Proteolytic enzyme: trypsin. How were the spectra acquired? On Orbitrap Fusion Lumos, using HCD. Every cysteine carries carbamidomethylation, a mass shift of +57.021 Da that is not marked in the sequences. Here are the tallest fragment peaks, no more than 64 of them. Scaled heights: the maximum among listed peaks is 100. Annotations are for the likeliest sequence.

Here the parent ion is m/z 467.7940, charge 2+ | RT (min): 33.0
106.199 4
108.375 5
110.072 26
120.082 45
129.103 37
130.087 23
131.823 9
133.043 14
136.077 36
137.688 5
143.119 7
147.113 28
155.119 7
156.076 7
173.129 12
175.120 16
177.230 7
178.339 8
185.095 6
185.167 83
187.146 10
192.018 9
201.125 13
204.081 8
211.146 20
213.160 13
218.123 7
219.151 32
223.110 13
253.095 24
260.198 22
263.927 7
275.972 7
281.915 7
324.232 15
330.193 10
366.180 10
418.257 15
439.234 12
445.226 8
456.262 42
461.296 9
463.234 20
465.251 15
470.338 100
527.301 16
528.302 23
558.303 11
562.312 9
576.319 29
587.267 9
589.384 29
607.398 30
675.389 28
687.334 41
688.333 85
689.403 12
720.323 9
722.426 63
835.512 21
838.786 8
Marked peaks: y1 +K 147.113, y2 +I 260.198, y4 +PL 470.338, y5 +H 607.398, y6 +D 722.426, y7 +I 835.512, y7^2 418.257, b2 +VI 213.160, b4 +DH 465.251, b6 +PL 675.389, y1-18 129.103, y1-17 130.087, a2 185.167, internal PLI 324.232, internal IDH 366.180, internal IDHP 463.234, immonium H 110.072
Assignment: VIDHPLIK
Est. probability: 0.99
Competing matches: n/a
Mods: none | Elemental formula: C44H75N11O11 | Bond coverage: 6 of 7 | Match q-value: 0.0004 | Neutral mass: 933.573 Da | Order not shown by the fragments: P5-L6